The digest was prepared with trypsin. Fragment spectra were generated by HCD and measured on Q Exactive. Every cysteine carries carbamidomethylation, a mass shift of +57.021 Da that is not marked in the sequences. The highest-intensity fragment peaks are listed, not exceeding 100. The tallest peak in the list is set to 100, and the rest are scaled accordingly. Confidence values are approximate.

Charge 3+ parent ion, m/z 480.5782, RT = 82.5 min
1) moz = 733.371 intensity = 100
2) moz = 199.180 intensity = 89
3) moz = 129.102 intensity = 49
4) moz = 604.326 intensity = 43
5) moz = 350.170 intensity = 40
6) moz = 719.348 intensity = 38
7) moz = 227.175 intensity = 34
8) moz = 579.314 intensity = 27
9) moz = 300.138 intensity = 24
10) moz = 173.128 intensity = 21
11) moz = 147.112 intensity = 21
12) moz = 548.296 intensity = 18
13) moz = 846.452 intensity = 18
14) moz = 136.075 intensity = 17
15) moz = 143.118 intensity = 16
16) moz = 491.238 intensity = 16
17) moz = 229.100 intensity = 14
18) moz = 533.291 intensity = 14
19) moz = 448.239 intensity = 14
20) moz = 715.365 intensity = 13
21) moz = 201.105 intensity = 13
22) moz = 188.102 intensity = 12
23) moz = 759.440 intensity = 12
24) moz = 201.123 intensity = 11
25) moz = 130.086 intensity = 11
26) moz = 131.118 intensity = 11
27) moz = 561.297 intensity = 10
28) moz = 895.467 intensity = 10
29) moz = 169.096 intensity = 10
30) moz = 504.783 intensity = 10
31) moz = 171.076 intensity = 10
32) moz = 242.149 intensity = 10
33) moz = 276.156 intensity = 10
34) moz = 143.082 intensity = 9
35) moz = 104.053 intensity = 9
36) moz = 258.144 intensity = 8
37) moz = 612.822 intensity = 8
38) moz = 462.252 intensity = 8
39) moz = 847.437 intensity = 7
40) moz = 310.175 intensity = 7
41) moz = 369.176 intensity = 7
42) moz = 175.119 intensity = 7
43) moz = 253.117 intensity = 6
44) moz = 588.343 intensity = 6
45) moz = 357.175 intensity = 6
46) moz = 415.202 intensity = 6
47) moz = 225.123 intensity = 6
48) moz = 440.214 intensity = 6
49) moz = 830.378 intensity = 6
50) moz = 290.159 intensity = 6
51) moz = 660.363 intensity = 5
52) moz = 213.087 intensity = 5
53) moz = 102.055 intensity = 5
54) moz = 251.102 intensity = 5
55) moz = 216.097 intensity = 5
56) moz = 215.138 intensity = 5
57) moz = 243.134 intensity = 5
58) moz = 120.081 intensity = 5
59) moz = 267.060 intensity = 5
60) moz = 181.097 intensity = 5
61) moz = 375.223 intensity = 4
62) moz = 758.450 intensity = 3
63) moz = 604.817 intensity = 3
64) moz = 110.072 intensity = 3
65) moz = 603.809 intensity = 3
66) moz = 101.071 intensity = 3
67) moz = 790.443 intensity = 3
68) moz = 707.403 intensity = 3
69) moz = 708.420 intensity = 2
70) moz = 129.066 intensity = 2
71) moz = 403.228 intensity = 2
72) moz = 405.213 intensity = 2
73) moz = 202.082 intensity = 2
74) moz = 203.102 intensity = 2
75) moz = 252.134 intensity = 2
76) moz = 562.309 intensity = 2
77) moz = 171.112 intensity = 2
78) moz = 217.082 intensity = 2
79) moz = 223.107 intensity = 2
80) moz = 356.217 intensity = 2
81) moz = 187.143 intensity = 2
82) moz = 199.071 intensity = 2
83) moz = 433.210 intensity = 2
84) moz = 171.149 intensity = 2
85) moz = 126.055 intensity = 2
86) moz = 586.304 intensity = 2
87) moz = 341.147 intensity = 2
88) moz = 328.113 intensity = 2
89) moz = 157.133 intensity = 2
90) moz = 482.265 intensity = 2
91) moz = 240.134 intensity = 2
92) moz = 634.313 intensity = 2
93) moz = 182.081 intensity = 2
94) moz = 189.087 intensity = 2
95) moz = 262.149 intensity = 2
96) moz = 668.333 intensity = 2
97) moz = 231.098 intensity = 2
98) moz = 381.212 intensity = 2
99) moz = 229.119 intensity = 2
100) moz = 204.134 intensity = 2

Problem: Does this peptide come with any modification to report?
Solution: Negative.

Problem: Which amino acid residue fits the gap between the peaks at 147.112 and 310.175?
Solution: The separation is 163.063, consistent with tyrosine (Y) at residue mass 163.063.

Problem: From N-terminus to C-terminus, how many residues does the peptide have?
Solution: The peptide is 13 residues long.

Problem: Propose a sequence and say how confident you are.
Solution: NTESLGMKPTAYK (99%)

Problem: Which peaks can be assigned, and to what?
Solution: 102.055 [immonium E]; 104.053 [immonium M]; 129.102 [y1-H2O]; 130.086 [y1-NH3]; 136.075 [immonium Y]; 147.112 [y1]; 188.102 [a2]; 199.071 [b2-NH3]; 216.097 [b2]; 290.159 [y5²⁺]; 310.175 [y2]; 328.113 [b3-NH3]; 381.212 [y3]; 448.239 [y8²⁺]; 482.265 [y4]; 504.783 [y9²⁺]; 548.296 [y10²⁺]; 561.297 [y5-H2O]; 579.314 [y5]; 603.809 [y11-H2O²⁺]; 612.822 [y11²⁺]; 707.403 [y6]; 895.467 [y8]
Another precursor seems to contribute: LLEAASVEK (2+), giving 227.175 [b2]; 276.156 [y2]; 356.217 [b3]; 375.223 [y3]; 462.252 [y4]; 533.291 [y5]; 604.326 [y6]; 733.371 [y7]; 846.452 [y8]